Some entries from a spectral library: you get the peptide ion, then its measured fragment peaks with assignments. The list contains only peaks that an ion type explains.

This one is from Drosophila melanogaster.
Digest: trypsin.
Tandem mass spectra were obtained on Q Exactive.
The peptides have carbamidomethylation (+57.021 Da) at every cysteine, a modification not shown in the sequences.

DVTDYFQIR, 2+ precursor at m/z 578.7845
- pk 101.072 1 (Imm-Q)
- pk 120.081 9 (Imm-F)
- pk 136.076 14 (Imm-Y)
- pk 158.092 1 (y1-NH3)
- pk 175.119 14 (y1)
- pk 187.108 100 (a2)
- pk 189.087 4 (internal TD-CO)
- pk 201.124 1 (internal VT)
- pk 215.103 26 (b2)
- pk 217.081 9 (internal TD)
- pk 276.133 3 (internal FQ)
- pk 288.203 2 (y2)
- pk 416.261 14 (y3)
- pk 563.331 29 (y4)
- pk 726.391 61 (y5)
- pk 841.419 35 (y6)
- pk 942.470 72 (y7)
Confidence: almost certain

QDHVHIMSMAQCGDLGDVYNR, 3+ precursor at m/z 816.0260
- pk 101.071 21 (a1)
- pk 110.072 15 (Imm-H)
- pk 133.044 16 (Imm-C(cam))
- pk 136.076 37 (Imm-Y)
- pk 175.119 21 (y1)
- pk 452.225 13 (y3)
- pk 466.214 13 (b8-NH3(2+))
- pk 551.292 52 (y4)
- pk 575.751 21 (b10(2+))
- pk 617.273 17 (b5)
- pk 666.319 14 (y5)
- pk 723.346 100 (y6)
- pk 730.356 19 (b6)
- pk 836.415 55 (y7)
- pk 930.418 40 (b8-H2O)
- pk 1008.466 63 (y9)
- pk 1168.495 56 (y10)
Confidence: almost certain

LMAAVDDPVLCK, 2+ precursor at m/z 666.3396
- pk 129.102 76 (y1-H2O)
- pk 130.087 17 (y1-NH3)
- pk 133.043 11 (Imm-C(cam))
- pk 147.113 42 (y1)
- pk 217.137 100 (a2)
- pk 245.132 87 (b2)
- pk 274.122 17 (internal MAA)
- pk 307.143 50 (y2)
- pk 316.169 55 (b3)
- pk 420.224 17 (y3)
- pk 616.347 91 (y5)
- pk 731.368 15 (y6)
- pk 846.394 22 (y7)
- pk 945.462 34 (y8)
- pk 1016.495 15 (y9)
- pk 1087.540 56 (y10)
- pk 1088.534 61 (y10 isotope)
Confidence: almost certain